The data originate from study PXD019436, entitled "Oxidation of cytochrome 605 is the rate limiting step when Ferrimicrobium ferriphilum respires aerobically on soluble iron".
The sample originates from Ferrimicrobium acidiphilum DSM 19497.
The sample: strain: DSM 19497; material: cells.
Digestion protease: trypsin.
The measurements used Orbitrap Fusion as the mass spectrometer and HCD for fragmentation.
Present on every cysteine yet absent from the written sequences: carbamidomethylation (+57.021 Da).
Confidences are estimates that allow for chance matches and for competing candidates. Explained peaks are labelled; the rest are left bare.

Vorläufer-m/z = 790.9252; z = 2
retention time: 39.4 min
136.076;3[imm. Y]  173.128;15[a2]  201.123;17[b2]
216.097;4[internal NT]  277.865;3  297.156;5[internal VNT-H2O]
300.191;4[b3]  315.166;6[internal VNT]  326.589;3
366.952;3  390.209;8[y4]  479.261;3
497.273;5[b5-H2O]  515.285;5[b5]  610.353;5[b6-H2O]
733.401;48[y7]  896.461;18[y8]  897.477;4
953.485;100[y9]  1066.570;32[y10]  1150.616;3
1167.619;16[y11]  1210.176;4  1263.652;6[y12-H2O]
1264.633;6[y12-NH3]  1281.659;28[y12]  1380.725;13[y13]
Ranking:
  TVVNTIGYPFVSAGR: 0.99
Mods: none | Molecular formula: C72H113N19O21 | Precursor error: +0.0 ppm | Bonds covered: 8 of 14 | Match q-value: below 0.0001 | Source protein: DUF948 domain-containing protein (FEAC_02930, A0A0D8FXP8) | Protein's organism: Ferrimicrobium acidiphilum | Stretches of unproven order: T1-V2, P9-V11, S12-R15